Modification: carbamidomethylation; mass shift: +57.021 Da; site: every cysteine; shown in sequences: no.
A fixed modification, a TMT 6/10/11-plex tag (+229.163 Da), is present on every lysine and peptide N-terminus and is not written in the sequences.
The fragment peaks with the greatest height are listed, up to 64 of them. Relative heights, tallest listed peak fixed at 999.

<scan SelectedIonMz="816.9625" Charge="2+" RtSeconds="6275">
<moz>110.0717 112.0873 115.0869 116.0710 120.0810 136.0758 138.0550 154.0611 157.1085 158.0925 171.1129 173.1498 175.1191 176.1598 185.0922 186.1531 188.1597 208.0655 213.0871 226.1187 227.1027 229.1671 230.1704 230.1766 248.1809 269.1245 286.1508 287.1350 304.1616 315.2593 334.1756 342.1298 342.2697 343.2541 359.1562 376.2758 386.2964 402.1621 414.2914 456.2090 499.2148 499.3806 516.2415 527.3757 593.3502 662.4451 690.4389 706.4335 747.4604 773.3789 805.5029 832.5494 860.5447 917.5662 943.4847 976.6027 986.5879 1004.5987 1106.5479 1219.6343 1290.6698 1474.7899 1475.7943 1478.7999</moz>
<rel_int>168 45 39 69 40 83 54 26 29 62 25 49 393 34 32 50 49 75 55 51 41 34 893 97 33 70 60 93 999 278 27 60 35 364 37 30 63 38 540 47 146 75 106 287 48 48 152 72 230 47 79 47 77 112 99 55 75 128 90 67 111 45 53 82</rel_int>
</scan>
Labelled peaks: 175.1191 = y1 +R, 304.1616 = y2 +E, 516.2415 = y4 +PD, 773.3789 = y7 +GSI, 943.4847 = y9 +GL, 1106.5479 = y10 +Y, 1219.6343 = y11 +L, 1290.6698 = y12 +A, 343.2541 = b1 +I, 414.2914 = b2 +A, 527.3757 = b3 +L, 690.4389 = b4 +Y, 747.4604 = b5 +G, 860.5447 = b6 +L, 917.5662 = b7 +G, 1004.5987 = b8 +S, 157.1085 = y1-H2O, 158.0925 = y1-NH3, 286.1508 = y2-H2O, 287.1350 = y2-NH3, 402.1621 = y3-NH3, 499.2148 = y4-NH3, 986.5879 = b8-H2O, 315.2593 = a1, 386.2964 = a2, 499.3806 = a3, 662.4451 = a4, 832.5494 = a6, 976.6027 = a8, 171.1129 = int GL, 185.0922 = int PD-CO, 213.0871 = int PD, 334.1756 = int LYG, 342.1298 = int PDE, 112.0873 = Imm-R-NH3, 136.0758 = Imm-Y, 230.1704 = whole tag
Likeliest peptide: IALYGLGSIPDER, 0.99
Mods: only the fixed ones
Theoretical neutral mass: 1631.9086 Da
Precursor mass error: +1.2 ppm
Explained intensity: 80%
Protein match: Double-strand break repair protein MRE11 (MRE11, P49959)
Position in protein: 176-188
Protein's organism: Homo sapiens
Precursor neutral mass: 1631.910 Da

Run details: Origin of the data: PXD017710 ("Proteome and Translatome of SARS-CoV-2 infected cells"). Taxonomy: Homo sapiens. Sample conditions: run type: fraction series; material: cells; fraction: 5. Digest: trypsin. MS/MS on Q Exactive HF, fragmentation by HCD.